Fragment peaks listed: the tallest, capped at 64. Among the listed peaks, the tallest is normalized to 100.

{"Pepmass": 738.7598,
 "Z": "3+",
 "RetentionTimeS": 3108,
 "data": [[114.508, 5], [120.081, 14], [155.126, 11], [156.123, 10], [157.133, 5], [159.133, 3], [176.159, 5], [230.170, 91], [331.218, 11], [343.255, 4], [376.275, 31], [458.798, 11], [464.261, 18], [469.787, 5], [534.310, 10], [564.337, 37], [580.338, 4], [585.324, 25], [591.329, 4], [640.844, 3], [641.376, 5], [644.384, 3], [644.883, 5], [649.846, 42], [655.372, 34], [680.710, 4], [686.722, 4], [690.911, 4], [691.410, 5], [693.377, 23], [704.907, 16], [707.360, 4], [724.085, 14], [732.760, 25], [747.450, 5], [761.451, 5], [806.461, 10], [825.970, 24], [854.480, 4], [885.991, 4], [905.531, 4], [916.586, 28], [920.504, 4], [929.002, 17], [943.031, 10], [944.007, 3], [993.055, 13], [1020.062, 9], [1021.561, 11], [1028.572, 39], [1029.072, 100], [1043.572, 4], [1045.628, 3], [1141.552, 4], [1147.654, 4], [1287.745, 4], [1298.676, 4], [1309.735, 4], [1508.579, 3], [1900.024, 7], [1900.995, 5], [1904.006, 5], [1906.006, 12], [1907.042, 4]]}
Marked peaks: y1 +K(tmt) (376.275), y3 +GM (564.337), y4 +E (693.377), y5 +I (806.461), y6 +V (905.531), y8(2+) +LE(na) (585.324), y9 +E (1298.676), y9(2+) (649.846), y10(2+) +D (707.360), y11(2+) +K(tmt) (885.991), b1 +(tmt)-T (331.218), b4 +LK(tmt)D (916.586), b4(2+) (458.798), b5 +E (1045.628), b7 +LE(na) (1309.735), b7(2+) (655.372), b8(2+) +V (704.907), b9(2+) +I (761.451), b10(2+) +E (825.970), b11(2+) +G (854.480), y9-18(2+) (640.844), precursor-18(3+) (732.760), intact tag (230.170)
Candidates, best first:
1. (tmt)-TLK(tmt)DELEVIEGMK(tmt) and a sodium ion in place of a proton (+21.982 Da), position not fixed by the fragments, probability 0.90
Protein match: Heat shock protein 60 (HSP60, A0A0H4ADE0)
Location: 205-217

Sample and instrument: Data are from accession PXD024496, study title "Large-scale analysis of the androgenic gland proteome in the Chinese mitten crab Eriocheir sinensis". The origin of the sample is Eriocheir sinensis. Experimental condition: material: androgenic gland. The protease here was trypsin. The peptide ions were fragmented by HCD; the mass spectrometer was Q Exactive HF.